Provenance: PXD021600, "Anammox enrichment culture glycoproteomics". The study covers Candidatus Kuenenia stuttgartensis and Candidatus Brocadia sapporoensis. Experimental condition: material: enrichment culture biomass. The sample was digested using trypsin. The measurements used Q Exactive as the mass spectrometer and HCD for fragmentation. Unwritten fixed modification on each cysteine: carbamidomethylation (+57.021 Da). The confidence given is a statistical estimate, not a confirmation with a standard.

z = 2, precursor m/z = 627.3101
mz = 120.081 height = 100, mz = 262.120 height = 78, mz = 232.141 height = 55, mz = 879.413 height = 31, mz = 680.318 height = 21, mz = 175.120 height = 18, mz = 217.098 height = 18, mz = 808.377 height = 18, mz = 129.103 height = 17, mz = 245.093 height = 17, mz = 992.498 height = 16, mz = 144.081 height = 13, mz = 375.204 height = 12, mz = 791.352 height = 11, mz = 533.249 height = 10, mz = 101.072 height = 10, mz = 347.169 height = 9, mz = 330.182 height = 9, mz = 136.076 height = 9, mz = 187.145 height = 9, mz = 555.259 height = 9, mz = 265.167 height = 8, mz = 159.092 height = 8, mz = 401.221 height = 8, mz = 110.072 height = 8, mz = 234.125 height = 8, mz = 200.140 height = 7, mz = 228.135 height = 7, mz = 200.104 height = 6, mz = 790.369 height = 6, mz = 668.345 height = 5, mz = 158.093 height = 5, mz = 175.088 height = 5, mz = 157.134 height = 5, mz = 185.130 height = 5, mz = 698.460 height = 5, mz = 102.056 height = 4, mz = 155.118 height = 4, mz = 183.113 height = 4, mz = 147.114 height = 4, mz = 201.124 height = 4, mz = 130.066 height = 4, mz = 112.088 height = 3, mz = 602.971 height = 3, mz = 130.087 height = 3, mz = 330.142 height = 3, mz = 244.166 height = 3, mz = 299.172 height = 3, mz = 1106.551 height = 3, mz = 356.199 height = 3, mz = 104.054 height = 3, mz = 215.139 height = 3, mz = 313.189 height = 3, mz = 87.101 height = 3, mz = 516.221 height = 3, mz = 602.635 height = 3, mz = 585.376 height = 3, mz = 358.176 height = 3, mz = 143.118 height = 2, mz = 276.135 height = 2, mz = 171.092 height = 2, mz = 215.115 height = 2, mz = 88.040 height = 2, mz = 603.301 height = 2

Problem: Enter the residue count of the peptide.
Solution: Number of residues: 10.

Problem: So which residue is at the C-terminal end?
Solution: R, arginine.

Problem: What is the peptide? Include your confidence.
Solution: FNLAQFWDGR - confident, 99%

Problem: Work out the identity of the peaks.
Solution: imm. D = 88.04, imm. Q = 101.07, imm. R-NH3 = 112.09, imm. F = 120.08, int(LA-CO) = 157.13, y1-NH3 = 158.09, imm. W = 159.09, y1 = 175.12, int(LA) = 185.13, int(AQ) = 200.10, int(NL-CO) = 200.14, y2-NH3 = 215.12, int(NL) = 228.14, y2 = 232.14, a2 = 234.13, b2-NH3 = 245.09, b2 = 262.12, int(QF) = 276.14, int(NLA) = 299.17, int(LAQ) = 313.19, y3-NH3 = 330.14, y3 = 347.17, b3-NH3 = 358.18, b3 = 375.20, y4-NH3 = 516.22, y4 = 533.25, y5 = 680.32, y6-H2O = 790.37, y6-NH3 = 791.35, y6 = 808.38, y7 = 879.41, y8 = 992.50, y9 = 1106.55